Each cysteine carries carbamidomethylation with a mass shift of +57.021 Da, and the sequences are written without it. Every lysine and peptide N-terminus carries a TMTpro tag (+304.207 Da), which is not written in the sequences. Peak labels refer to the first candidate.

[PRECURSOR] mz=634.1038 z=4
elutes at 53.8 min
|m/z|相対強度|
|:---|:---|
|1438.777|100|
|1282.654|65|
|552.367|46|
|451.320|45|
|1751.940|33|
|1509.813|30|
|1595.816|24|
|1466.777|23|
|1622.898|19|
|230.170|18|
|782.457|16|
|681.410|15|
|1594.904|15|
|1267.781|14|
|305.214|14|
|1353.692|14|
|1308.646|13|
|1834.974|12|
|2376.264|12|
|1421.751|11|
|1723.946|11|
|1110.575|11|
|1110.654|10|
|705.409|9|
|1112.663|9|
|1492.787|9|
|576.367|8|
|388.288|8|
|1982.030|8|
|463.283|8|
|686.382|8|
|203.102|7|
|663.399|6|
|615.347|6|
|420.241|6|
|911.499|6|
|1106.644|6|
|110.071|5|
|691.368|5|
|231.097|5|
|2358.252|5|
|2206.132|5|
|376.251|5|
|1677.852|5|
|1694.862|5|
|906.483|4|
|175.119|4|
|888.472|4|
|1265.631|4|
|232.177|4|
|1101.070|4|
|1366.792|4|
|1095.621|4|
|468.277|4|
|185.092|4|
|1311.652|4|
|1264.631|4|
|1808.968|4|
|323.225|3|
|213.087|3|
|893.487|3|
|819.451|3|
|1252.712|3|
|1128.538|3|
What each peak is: 451.320 [y1 +K]; 552.367 [y2 +T]; 681.410 [y3 +E]; 782.457 [y4 +T]; 911.499 [y5 +E]; 1095.621 [y7 +AL]; 420.241 [b1 +D]; 691.368 [b3 +RD]; 1252.712 [b5 +KE]; 1438.777 [b7 +AD]; 1509.813 [b8 +A]; 1622.898 [b9 +L]; 1751.940 [b10 +E]; 1982.030 [b12 +TE]; 663.399 [y3-H2O]; 893.487 [y5-H2O]; 1106.644 [b4-NH3]; 1421.751 [b7-NH3]; 1492.787 [b8-NH3]; 1834.974 [b11-H2O]; 1594.904 [a9]; 1723.946 [a10]; 203.102 [ET-CO internal]; 213.087 [ET-H2O internal]; 231.097 [ET internal]; 305.214 [cleaved tag]
Ranking:
- DRDKEADALETETK, probability 99%
Elemental formula: C89[13C]21H184N22[15N]6O38 | Calculated mass: 2532.3853 Da | Error: +0.3 ppm | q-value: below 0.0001 | Species: Mus musculus

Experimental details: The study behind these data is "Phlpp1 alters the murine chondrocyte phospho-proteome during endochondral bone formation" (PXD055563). Organism: Mus musculus. Sample conditions: material: chondrocytes; extract: total protein (unenriched); fraction: 05. Digest: trypsin. Acquisition was done on Orbitrap Fusion Lumos.